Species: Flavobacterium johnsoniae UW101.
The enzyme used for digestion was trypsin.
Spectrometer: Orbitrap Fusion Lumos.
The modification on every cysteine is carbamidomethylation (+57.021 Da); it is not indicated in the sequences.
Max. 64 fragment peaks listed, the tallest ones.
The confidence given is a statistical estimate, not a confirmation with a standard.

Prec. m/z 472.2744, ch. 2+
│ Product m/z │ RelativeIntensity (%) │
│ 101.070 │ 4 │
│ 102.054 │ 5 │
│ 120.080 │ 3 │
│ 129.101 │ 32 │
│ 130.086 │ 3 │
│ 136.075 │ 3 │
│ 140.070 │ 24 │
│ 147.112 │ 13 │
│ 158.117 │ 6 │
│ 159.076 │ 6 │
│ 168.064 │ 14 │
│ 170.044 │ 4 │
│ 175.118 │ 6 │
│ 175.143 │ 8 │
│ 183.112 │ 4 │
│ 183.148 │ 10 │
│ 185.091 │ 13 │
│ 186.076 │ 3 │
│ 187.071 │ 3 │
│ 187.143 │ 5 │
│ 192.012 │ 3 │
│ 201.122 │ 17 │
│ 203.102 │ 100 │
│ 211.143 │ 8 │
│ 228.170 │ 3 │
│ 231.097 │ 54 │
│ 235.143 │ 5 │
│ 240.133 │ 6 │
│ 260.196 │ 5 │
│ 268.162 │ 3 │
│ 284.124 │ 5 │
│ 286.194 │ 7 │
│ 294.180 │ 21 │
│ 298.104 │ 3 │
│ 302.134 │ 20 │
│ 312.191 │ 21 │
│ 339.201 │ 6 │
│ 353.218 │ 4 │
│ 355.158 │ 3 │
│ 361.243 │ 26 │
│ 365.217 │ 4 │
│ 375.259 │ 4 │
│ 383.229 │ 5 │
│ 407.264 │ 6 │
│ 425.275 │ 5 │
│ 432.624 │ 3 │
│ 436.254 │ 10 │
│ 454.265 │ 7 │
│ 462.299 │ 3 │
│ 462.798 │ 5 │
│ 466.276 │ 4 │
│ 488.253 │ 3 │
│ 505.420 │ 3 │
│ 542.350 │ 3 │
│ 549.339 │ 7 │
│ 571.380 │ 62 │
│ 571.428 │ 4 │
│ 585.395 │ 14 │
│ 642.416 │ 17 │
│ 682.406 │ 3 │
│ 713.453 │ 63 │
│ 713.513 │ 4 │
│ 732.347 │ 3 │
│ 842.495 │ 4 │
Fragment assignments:
imm. E 102.054
y1-18 129.101
y1-17 130.086
y1 147.112
PI-28 internal 183.148
a2 203.102
PI internal 211.143
b2 231.097
AAP internal 240.133
y2 260.196
b3-18 284.124
y5^2 286.194
PIT-18 internal 294.180
b3 302.134
PIT internal 312.191
AAPI internal 353.218
b4-18 355.158
y3 361.243
APIT internal 383.229
PITI internal 425.275
y5 571.380
y6 642.416
y7 713.453
y8 842.495
Best match: TEAAPITIK
ID confidence: very high, 99%
Formula: C42H74N10O14
Error: -4.6 ppm
Intensity explained: 68%
Bonds covered: 7 of 8
Protein's organism: Flavobacterium johnsoniae
Neutral mass: 942.534 Da
Residues whose order the peaks leave open: P5-I6